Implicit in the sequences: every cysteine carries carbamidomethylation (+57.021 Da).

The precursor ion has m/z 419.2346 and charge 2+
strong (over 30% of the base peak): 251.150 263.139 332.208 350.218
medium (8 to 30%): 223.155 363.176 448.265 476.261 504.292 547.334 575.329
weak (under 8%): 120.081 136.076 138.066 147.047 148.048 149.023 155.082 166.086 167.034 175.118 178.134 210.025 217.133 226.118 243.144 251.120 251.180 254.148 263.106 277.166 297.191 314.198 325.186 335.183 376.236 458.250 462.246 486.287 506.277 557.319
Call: HLVPGAPF
Certainty: probable, 95%
PTMs: none
Chemical formula: C41H60N10O9
Precursor error: +0.2 ppm
Matched intensity: 78%
Cleavages seen: 5 of 7
Observed mass: 836.455 Da
Order not shown by the fragments: H1-L2, P4-G5
Fragment annotation: 120.081 [F immonium], 155.082 [internal PG], 166.086 [y1], 223.155 [a2], 226.118 [internal PGA], 251.150 [b2], 254.148 [internal VPG], 263.139 [y2], 325.186 [internal VPGA], 332.208 [b3-H2O], 350.218 [b3], 504.292 [b5], 547.334 [a6], 557.319 [b6-H2O], 575.329 [b6]

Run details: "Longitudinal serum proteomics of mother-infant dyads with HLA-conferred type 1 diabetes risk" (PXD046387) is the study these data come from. Origin (species): Homo sapiens. Experimental condition: material: serum; clinical group: HLA-conferred type 1 diabetes risk; time: time of delivery. Proteins were subjected to digestion with trypsin. The measurements used Q Exactive HF as the mass spectrometer and HCD for fragmentation.